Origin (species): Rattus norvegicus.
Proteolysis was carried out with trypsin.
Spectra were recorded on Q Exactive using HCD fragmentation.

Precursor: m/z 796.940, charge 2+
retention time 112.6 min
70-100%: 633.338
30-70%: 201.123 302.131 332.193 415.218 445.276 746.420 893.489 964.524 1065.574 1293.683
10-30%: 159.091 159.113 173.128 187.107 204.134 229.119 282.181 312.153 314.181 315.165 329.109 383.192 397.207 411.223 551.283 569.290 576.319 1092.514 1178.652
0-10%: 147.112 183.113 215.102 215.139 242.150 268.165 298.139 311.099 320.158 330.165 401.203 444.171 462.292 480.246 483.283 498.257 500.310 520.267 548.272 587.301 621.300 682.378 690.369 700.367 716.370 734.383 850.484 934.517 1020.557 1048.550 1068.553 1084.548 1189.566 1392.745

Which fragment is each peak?
y1 (147.112) | y2 (204.134) | y3 (332.193) | y4 (445.276) | y5 (576.319) | y6 (633.338) | y7 (746.420) | y8 (893.489) | y9 (964.524) | y10 (1065.574) | y11 (1178.652) | y12 (1293.683) | y13 (1392.745) | b2 (201.123) | b4 (415.218) | y2-17 (187.107) | y3-18 (314.181) | y3-17 (315.165) | y10-17 (1048.550) | b2-18 (183.113) | b3-18 (282.181) | b4-18 (397.207) | b7-18 (682.378) | a2 (173.128) | int. VD (215.102) | int. LT (215.139) | int. DL (229.119) | int. LQ (242.150) | int. DLT-18 (312.153) | int. TAF (320.158) | int. DLT (330.165) | int. DLTA (401.203)

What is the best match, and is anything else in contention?
LSVDLTAFLGMLQGK
Match confidence: secure, 99%
Could also be: n/a

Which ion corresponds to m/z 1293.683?
Ion: y12. m/z: 1293.683. Corresponds to the last 12 residues (DLTAFLGMLQGK), charge 1+.

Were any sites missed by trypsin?
It has none.

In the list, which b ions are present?
b2 and b4.